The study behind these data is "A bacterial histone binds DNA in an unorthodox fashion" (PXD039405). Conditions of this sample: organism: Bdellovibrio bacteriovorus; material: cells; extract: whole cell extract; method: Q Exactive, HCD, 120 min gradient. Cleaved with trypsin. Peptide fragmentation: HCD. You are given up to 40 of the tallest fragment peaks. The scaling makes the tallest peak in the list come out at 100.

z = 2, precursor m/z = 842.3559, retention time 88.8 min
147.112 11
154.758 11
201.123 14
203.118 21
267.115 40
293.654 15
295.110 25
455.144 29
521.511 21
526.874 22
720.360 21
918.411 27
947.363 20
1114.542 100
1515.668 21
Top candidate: M(ox)FC(cam)DPVYASSAEYK
Assignment confidence: probable
Also possible: nothing close
Modified residues: oxidation on M1 and carbamidomethylation on C3
Formula: C74H106N16O25S2
Monoisotopic mass: 1682.6956 Da
Cleavages seen: 5 of 13
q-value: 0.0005
Protein match: Methyl-accepting chemotaxis protein (mcpA, Q6MJE7)
Organism: Bdellovibrio bacteriovorus
Order taken from the database: M1-F2, P5-V6, Y7-Y13
Peaks accounted for:
* 1114.542 = y10
* 267.115 = a2
* 455.144 = b3
* 918.411 = y8
* 295.110 = b2
* 147.112 = y1